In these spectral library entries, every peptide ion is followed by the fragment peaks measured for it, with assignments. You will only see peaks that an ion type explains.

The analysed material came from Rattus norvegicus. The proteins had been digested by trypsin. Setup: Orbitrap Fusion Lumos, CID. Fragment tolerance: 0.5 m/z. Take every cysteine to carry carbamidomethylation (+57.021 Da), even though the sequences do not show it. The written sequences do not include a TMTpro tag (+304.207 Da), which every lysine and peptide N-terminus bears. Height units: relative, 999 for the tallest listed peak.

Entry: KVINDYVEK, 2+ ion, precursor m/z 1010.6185
451.36 297 y1
580.41 334 y2
679.52 164 y3
737.54 436 b1
738.58 72 b1 13C
785.59 123 b8^2
836.63 312 b2
837.56 76 b2 13C
842.52 961 y4
843.44 210 y4 13C
949.74 377 b3
950.69 158 b3 13C
957.76 339 y5
958.62 116 y5 13C
1001.93 365 precursor-H2O^2
1063.72 192 b4
1071.58 284 y6
1072.65 89 y6 13C
1178.72 999 b5
1179.77 260 b5 13C
1184.67 314 y7
1185.70 72 y7 13C
1283.75 350 y8
1284.78 124 y8 13C
1341.80 258 b6
1440.86 317 b7
1441.84 143 b7 13C
1569.93 380 b8
1570.94 171 b8 13C
Chance of being right: 0.99

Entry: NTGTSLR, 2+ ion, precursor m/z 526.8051
175.19 137 y1
271.25 46 y2-NH3
419.30 112 b1
459.26 41 y4-NH3
476.31 43 y4
502.45 46 b2-H2O
517.83 999 precursor-H2O^2
520.41 74 b2
577.41 75 b3
634.41 116 y6
678.38 122 b4
747.44 87 b5-H2O
765.39 208 b5
766.36 44 b5 13C
850.49 55 a6
860.52 100 b6-H2O
878.50 253 b6
879.48 79 b6 13C
Chance of being right: 0.98

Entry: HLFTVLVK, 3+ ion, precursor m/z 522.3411
351.87 42 b3^2
393.41 220 b4-H2O^2
402.44 113 b4^2
442.82 419 b5-H2O^2
451.56 999 b5^2 or y1
499.39 32 b6-H2O^2
508.35 829 b6^2
516.42 25 precursor-H2O^3
550.41 580 y2
551.40 110 y2 13C
557.88 319 b7^2
663.49 240 y3
664.47 53 y3 13C
702.47 35 b3
703.49 11 b3 13C
762.57 32 y4
803.54 11 b4
863.61 16 y5
902.58 17 b5
Chance of being right: 0.99

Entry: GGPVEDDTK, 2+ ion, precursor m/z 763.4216
362.30 91 b1
419.31 142 b2
433.38 77 y1-H2O
451.34 306 y1
552.43 869 y2
553.46 111 y2 13C
587.39 151 a4
615.39 274 b4
616.46 132 b4 13C
667.40 542 y3
668.37 127 y3 13C
744.46 355 b5
754.67 683 precursor-H2O^2
782.44 228 y4
859.50 565 b6
860.36 161 b6 13C
911.48 212 y5
974.49 999 b7
975.47 290 b7 13C
1075.58 129 b8
1076.55 95 b8 13C
1107.59 216 y7
1164.64 168 y8
Chance of being right: 0.99

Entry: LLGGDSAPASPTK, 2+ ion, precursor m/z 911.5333
418.35 382 b1
451.44 449 y1
531.43 306 b2
637.45 142 y11-H2O^2
649.48 870 y3
736.48 531 y4
760.54 999 b5
761.52 594 b5 13C
847.50 388 b6
886.62 161 y6-H2O
887.64 208 y6-NH3
900.48 272 b7-H2O
901.51 190 b7-H2O 13C
904.55 574 y6
905.57 360 y6 13C
918.58 263 b7
975.71 168 y7
1062.69 462 y8
1086.62 173 b9
1173.68 239 b10
1291.63 145 y11
Chance of being right: 0.99